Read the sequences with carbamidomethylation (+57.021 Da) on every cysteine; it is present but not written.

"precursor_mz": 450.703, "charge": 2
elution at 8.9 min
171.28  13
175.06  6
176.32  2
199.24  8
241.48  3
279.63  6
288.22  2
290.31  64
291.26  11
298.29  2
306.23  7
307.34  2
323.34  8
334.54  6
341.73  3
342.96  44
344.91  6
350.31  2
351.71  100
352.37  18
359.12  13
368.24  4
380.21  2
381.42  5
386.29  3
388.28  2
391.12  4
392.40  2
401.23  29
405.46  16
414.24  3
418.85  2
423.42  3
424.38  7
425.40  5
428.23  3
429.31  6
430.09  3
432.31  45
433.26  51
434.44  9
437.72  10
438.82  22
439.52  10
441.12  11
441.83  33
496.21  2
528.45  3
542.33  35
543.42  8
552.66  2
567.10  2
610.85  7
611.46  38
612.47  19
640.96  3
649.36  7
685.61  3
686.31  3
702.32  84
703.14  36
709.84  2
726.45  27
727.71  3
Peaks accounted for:
- 290.31: y2 +DR
- 405.46: y3 +D
- 542.33: y4 +H
- 702.32: y5 +C
- 351.71: y5²⁺
- 401.23: y6²⁺ +V
- 199.24: b2 +VV
- 359.12: b3 +C
- 496.21: b4 +H
- 611.46: b5 +D
- 726.45: b6 +D
- 388.28: y3-NH3
- 171.28: a2
- 441.83: p-H2O²⁺
- 543.42: y4 M+1
- 612.47: b5 M+1
- 703.14: y5 M+1
Match: VVCHDDR (0.99)
Elemental formula: C35H57N13O13S; Calculated mass: 899.3920 Da; Matched intensity: 58%; Bonds covered: 6 of 6; Neutral mass: 899.391 Da

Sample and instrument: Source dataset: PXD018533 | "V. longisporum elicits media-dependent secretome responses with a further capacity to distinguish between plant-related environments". The sample material stems from Verticillium longisporum. Conditions of this sample: strain: Vl43; material: culture supernatant (exoproteome); medium: simulated xylem medium; time: 4 days in test medium after 4 days pre-culture. The sample was digested using trypsin. MS/MS on LTQ Orbitrap Velos, fragmentation by CID. Expect fragment mass errors of up to 0.5 m/z.